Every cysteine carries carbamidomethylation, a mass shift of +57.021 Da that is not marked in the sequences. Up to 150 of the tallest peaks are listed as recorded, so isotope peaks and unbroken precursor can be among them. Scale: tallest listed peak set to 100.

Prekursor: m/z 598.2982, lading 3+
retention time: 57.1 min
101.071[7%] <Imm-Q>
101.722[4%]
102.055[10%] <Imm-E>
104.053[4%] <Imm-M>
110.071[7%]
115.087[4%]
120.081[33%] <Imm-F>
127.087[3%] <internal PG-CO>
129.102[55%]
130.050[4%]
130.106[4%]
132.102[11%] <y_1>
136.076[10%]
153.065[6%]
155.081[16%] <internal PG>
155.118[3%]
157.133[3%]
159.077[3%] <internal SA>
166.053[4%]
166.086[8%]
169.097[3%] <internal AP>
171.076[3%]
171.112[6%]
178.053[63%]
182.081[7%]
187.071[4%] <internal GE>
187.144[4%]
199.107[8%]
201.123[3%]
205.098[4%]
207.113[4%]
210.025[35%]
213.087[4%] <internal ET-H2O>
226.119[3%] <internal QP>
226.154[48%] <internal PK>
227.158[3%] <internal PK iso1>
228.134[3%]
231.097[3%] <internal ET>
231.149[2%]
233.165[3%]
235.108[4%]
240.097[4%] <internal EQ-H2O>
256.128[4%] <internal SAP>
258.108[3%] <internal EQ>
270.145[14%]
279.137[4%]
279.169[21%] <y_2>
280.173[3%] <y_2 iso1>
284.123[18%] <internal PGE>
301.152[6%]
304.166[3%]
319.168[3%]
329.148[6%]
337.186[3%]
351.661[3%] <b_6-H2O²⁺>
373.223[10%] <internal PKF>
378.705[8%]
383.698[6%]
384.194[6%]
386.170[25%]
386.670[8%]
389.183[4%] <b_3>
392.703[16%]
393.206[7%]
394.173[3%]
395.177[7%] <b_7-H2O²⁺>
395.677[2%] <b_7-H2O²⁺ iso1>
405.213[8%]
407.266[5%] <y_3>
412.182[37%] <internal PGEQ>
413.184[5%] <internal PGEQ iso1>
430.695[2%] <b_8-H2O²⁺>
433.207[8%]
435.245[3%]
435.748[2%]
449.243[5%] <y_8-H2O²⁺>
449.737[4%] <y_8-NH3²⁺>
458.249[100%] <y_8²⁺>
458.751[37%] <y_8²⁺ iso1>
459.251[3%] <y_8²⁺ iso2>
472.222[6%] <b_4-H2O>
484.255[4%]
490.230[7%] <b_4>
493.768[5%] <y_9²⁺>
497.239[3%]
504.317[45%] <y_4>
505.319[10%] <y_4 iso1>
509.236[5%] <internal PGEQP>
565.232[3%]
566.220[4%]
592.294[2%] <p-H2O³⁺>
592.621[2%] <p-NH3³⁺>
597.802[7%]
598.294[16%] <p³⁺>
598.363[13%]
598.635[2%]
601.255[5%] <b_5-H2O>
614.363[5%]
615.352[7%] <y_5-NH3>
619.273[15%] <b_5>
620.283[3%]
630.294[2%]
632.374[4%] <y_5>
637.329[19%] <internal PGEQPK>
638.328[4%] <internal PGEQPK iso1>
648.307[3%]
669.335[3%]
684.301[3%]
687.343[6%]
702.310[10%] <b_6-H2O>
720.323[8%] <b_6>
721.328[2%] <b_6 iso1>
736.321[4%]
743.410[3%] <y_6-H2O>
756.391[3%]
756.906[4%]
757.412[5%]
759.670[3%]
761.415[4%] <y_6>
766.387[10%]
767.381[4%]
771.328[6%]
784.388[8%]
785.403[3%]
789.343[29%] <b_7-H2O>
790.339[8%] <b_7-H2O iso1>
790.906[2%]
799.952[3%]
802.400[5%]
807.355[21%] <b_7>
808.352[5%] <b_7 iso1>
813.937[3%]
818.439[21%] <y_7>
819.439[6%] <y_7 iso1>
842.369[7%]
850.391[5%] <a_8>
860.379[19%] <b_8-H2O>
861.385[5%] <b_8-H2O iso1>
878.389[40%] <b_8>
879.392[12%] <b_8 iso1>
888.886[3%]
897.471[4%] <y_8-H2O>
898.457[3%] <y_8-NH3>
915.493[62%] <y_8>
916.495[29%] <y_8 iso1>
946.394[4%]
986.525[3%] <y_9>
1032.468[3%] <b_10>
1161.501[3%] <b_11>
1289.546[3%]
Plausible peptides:
#1 KMETETSAPGEQPKFL (high, 99%)
Elemental formula: C78H125N19O27S
Calculated monoisotopic mass: 1791.8713 Da
Precursor error: +0.8 ppm
Source protein: Electrogenic sodium bicarbonate cotransporter 1 (SLC4A4, Q9Y6R1)
Location: 856-871
Organism: Homo sapiens
Measured neutral mass: 1791.873 Da
Order taken from the database: K1-E3

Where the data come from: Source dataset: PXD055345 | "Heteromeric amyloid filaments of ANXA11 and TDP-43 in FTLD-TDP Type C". The origin of the sample is Homo sapiens. Sample conditions: material: prefrontal cortex, sarkosyl-insoluble filament extract; clinical group: FTLD-TDP type C; extract: sarkosyl-insoluble, chymotrypsin digest; fraction: 2. Protease used: chymotrypsin. The instrument in this experiment was Q Exactive Plus; ions were fragmented by HCD.